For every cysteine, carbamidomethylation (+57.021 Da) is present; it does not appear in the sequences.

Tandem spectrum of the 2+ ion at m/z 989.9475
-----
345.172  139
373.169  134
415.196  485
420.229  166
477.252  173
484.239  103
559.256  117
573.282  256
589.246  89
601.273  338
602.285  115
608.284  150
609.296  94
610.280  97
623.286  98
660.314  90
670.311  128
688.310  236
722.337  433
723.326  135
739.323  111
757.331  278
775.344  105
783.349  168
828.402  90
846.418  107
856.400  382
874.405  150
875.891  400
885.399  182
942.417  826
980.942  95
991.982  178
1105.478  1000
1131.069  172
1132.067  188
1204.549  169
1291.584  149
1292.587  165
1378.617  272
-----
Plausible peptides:
#1 VEWWSSVYGYNMGCLK (confident, 99%)
PTMs: only the fixed ones; Calculated monoisotopic mass: 1977.8753 Da; Mass error: +2.6 ppm; Intensity explained: 81%; Backbone bonds with an ion: 12 of 15; Observed mass: 1977.880 Da; Residues whose order the peaks leave open: V1-E2, C14-K16
Matched peaks:
| m/z | ion |
|---|---|
| 420.229 | y3 |
| 477.252 | y4 |
| 608.284 | y5 |
| 722.337 | y6 |
| 885.399 | y7 |
| 942.417 | y8 |
| 1105.478 | y9 |
| 1204.549 | y10 |
| 1291.584 | y11 |
| 1378.617 | y12 |
| 875.891 | y14++ |
| 415.196 | b3 |
| 601.273 | b4 |
| 688.310 | b5 |
| 775.344 | b6 |
| 874.405 | b7 |
| 670.311 | b5-H2O |
| 757.331 | b6-H2O |
| 856.400 | b7-H2O |
| 573.282 | a4 |
| 660.314 | a5 |
| 846.418 | a7 |
| 980.942 | precursor-H2O++ |
| 345.172 | int WW-CO |
| 373.169 | int WW |
| 589.246 | int EWWS |
| 1292.587 | y11 13C |

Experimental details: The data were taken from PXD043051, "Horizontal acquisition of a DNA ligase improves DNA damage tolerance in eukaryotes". Material from Adineta vaga was analysed. Peptides were produced with trypsin as the protease. Spectrometer: timsTOF Pro.